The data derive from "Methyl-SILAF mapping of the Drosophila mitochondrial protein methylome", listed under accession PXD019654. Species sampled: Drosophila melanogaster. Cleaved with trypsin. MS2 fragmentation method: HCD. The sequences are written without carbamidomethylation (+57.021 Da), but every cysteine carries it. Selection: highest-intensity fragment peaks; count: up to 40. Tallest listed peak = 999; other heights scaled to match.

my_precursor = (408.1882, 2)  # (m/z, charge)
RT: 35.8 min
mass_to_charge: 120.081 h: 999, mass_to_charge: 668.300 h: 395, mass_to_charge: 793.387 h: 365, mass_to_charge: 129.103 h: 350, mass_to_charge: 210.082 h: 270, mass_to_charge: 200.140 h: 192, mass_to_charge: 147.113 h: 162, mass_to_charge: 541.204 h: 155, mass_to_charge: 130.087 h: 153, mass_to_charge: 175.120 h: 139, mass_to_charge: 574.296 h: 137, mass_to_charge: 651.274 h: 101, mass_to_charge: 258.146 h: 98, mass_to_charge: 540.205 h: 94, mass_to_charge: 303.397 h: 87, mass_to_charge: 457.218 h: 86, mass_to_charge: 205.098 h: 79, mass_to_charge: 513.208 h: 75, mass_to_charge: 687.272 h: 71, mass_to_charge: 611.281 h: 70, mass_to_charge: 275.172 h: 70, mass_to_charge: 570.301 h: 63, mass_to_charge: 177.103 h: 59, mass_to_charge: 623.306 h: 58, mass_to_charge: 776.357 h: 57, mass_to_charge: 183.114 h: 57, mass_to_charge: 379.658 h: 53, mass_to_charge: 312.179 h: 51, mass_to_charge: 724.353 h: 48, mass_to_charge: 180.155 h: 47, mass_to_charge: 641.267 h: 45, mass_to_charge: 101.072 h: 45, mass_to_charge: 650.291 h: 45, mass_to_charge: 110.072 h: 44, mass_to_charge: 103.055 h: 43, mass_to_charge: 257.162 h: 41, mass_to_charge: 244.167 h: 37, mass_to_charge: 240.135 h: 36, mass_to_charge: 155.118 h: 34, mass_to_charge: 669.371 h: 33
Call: FGNAEQK + a sodium ion in place of a proton (+21.982 Da) (site open) (0.90)
Matched peaks: immonium Q = 101.072, immonium F = 120.081, y1-H2O = 129.103, y1-NH3 = 130.087, y1 = 147.113, a2 = 177.103, b2 = 205.098, y2-H2O = 257.162, y2-NH3 = 258.146, y2 = 275.172, a5 = 513.208, b5 = 541.204, y5 = 611.281, y6-H2O = 650.291, y6-NH3 = 651.274, y6 = 668.300